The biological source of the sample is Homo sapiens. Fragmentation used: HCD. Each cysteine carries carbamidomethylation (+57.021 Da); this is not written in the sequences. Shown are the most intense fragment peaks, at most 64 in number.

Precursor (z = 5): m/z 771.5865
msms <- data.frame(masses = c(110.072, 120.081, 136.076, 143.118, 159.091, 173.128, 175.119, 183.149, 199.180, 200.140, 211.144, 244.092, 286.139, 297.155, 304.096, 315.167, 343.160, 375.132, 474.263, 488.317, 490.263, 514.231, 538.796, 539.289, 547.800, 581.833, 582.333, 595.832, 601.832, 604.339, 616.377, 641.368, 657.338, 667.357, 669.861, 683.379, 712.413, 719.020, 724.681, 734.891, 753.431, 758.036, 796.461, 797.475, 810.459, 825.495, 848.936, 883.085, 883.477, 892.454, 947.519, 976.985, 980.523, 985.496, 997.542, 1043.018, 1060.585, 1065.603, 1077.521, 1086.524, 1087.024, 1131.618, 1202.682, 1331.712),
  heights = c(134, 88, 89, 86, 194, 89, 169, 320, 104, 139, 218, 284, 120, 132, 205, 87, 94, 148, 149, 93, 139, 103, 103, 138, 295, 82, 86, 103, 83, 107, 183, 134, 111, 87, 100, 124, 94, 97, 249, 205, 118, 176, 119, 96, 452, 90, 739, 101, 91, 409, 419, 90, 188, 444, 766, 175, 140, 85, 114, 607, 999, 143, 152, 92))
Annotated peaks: 175.119 y1, 488.317 y4, 616.377 y5, 753.431 y6, 810.459 y7, 947.519 y8, 474.263 y8++, 1060.585 y9, 1202.682 y11, 601.832 y11++, 1331.712 y12, 734.891 y13++, 490.263 y13+++, 848.936 y15++, 892.454 y16++, 985.496 y17++, 657.338 y17+++, 1043.018 y18++, 1086.524 y19++, 724.681 y19+++, 976.985 y17-NH3++, 1077.521 y19-H2O++, 183.149 internal PL-CO, 211.144 internal PL, 244.092 internal GDA, 286.139 internal DAV, 304.096 internal MGD, 343.160 internal GDAV, 375.132 internal MGDA, 514.231 internal PLMGD, 110.072 immonium H, 120.081 immonium F, 159.091 immonium W, 1087.024 y19++ 13C
Proposed sequence: FPGIRLLSN(deam)PLMGDAVSDWSPMHEAAIHGHQLSLR
Posterior probability: 75%
Other possibilities: FPGIRLLSNPLMGDAVSDWSPMHEAAIHGHQLSLR isolated at M+1 (confidence 15%)
Protein: Ankyrin repeat and SOCS box protein 9 (ASB9, Q96DX5)
Protein positions: 19-53
Organism: Homo sapiens
Precursor neutral mass: 3852.896 Da